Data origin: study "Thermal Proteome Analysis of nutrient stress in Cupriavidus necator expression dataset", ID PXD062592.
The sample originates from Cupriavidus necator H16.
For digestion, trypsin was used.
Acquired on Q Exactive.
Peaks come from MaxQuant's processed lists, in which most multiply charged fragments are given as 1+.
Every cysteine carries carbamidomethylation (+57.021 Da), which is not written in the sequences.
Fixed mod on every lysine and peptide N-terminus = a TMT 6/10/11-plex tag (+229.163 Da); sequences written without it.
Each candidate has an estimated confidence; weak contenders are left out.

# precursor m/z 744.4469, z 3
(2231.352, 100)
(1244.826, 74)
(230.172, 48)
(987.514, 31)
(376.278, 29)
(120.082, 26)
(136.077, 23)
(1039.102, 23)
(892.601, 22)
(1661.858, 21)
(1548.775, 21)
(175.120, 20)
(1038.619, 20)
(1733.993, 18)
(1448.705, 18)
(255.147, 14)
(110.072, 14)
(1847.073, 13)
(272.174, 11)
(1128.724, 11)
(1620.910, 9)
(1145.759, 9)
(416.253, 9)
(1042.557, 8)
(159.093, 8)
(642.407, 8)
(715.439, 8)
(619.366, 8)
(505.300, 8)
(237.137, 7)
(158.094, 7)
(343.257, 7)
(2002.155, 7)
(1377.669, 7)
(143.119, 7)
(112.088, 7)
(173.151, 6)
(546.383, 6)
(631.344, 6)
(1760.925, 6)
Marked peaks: [(175.120, "y1 +R"), (272.174, "y2 +P"), (892.601, "y8"), (1145.759, "y10 +PR"), (1244.826, "y11 +V"), (416.253, "b1 +W"), (631.344, "b3 +QS"), (987.514, "b7"), (1620.910, "b13"), (1733.993, "b14 +L"), (1847.073, "b15 +L"), (158.094, "y1-NH3"), (255.147, "y2-NH3"), (1128.724, "y10-NH3"), (112.088, "R-NH3 immonium"), (159.093, "W immonium"), (230.172, "tag ion")]
Proposed peptide: WQSLAGDVPRPALLLIPR, very strong, 99%
Modified residues: only the fixed ones
Formula: C101[13C]4H172N27[15N]O25
Precursor error: +1.6 ppm
Backbone bonds with an ion: 10 of 17
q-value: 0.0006
From protein: 3-deoxy-D-manno-octulosonic acid transferase (kdtA, Q0K7R2)
Residues: 255-272
Organism: Cupriavidus necator